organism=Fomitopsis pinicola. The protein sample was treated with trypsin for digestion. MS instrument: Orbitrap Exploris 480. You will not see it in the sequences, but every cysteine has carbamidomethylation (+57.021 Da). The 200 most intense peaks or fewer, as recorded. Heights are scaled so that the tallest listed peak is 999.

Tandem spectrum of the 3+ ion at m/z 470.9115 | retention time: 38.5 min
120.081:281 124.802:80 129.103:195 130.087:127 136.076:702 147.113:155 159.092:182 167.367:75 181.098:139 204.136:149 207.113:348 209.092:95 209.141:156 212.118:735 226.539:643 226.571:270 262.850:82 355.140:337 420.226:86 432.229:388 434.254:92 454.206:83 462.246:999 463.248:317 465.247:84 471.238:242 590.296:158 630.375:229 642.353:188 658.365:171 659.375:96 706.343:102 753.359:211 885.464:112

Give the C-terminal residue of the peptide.
Lysine (K)

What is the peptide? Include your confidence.
1) RTGFPVYSAPMGK 99%

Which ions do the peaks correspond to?
immonium F at 120.081; y1-H2O at 129.103; y1-NH3 at 130.087; immonium Y at 136.076; y1 at 147.113; y2 at 204.136; y4 at 432.229; a4 at 434.254; b4 at 462.246; b4 isotope at 463.248; y6 at 590.296; a6 at 630.375; b6 at 658.365; y7 at 753.359

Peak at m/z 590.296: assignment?
That's y6 at m/z 590.296, in other words the last 6 residues (SAPMGK), charge 1+.

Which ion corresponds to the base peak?
The peak at m/z 462.246 comes from b4, that is, the first 4 residues (RTGF), charge 1+.

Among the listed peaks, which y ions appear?
y1, y2, y4, y6 and y7.

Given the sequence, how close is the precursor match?
Calculation gives m/z 470.9115, hence an error of +0.1 ppm.